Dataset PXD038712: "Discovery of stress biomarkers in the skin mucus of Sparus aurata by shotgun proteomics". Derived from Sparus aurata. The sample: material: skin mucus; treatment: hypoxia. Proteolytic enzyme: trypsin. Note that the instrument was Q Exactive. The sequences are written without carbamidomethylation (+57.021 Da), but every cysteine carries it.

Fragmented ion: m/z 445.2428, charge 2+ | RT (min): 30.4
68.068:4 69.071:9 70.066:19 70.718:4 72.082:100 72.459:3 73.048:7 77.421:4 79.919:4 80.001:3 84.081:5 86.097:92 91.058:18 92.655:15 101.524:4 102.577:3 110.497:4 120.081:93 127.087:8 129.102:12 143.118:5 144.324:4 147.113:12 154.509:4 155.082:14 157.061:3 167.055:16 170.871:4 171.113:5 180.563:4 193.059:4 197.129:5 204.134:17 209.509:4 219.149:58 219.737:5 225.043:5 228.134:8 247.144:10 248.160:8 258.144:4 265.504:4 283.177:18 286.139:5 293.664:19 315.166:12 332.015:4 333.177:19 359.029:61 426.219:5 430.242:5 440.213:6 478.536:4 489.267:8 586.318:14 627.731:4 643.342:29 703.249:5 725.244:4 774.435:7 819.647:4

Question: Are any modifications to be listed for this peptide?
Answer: None to report.

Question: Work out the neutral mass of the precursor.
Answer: 888.471 Da, which is the difference m/z − 1.00728 multiplied by 2.

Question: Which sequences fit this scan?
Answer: {"VFGPGVEGK": "very strong"}

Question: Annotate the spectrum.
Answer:
ion	m/z
imm P	70.066
imm V	72.082
imm K-NH3	84.081
imm F	120.081
GP-CO internal	127.087
y1-H2O	129.102
y1	147.113
GP internal	155.082
y2	204.134
a2	219.149
b2	247.144
GVE internal	286.139
y6++	293.664
y3-H2O	315.166
y3	333.177
PGVEG internal	440.213
y5	489.267
y6	586.318
y7	643.342

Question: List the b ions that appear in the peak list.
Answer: b2.

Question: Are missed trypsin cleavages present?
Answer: No, none.

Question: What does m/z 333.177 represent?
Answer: Peak at m/z 333.177, assigned y3: the last 3 residues (EGK), charge 1+.